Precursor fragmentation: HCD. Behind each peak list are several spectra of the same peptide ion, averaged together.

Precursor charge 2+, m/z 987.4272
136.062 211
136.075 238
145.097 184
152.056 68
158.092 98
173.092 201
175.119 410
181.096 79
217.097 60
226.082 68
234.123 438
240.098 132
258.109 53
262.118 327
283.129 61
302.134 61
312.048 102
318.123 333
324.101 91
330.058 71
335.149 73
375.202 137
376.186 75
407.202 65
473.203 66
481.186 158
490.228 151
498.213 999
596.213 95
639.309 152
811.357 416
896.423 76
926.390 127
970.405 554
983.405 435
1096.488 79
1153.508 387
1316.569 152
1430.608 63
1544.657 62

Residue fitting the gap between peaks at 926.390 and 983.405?
Gap of 57.015 observed, consistent with residue mass 57.021 for glycine (G).

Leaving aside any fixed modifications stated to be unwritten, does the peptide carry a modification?
Yes, specifically deamidation on N11.

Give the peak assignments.
283.13 y2 +TY
639.31 y5 +RAE
811.36 y7 +GD
926.39 y8 +N(+0.98)
983.41 y9 +G
1096.49 y10 +I
1153.51 y11 +G
1316.57 y12 +Y
1430.61 y13 +N
1544.66 y14 +N
173.09 b2 +TA
302.13 b3 +E
145.10 a2
136.08 imm(Y)

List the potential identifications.
TAEQNNYGIGN(+0.98)GDRAETY
Reliability: 0.99
Not ruled out: none

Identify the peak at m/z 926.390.
The signal at m/z 926.390 corresponds to y8, namely the last 8 residues (NGDRAETY), charge 1+.